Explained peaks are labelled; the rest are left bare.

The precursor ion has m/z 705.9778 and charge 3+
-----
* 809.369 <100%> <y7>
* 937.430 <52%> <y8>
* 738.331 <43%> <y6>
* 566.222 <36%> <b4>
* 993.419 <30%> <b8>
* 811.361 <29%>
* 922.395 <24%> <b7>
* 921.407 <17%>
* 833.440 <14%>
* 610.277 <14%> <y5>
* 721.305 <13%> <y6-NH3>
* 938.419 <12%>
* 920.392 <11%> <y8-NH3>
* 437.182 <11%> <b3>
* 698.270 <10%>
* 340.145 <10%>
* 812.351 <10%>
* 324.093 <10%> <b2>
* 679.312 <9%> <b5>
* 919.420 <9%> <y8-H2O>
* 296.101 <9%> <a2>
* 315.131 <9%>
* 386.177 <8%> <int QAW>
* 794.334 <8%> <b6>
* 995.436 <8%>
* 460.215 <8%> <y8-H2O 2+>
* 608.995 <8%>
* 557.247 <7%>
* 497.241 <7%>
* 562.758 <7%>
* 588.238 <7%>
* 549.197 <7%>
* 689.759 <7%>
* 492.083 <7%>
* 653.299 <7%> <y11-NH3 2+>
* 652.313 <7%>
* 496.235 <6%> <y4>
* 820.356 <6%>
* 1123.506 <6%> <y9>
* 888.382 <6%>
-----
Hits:
1. C(cam)YLELDQAWQAQNYGEK [confident, 99%]
Mods: carbamidomethylation on C1; Elemental formula: C93H134N24O31S; Calculated mass: 2114.9368 Da; Mass error: -11.9 ppm; Cleavages seen: 12 of 16; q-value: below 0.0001; Order not fixed by the main ion series: C1-Y2, Y14-K17

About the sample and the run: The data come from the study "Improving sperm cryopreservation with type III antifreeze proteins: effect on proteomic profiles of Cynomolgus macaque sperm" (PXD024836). Protease for the digest: trypsin. Acquisition was done on timsTOF Pro.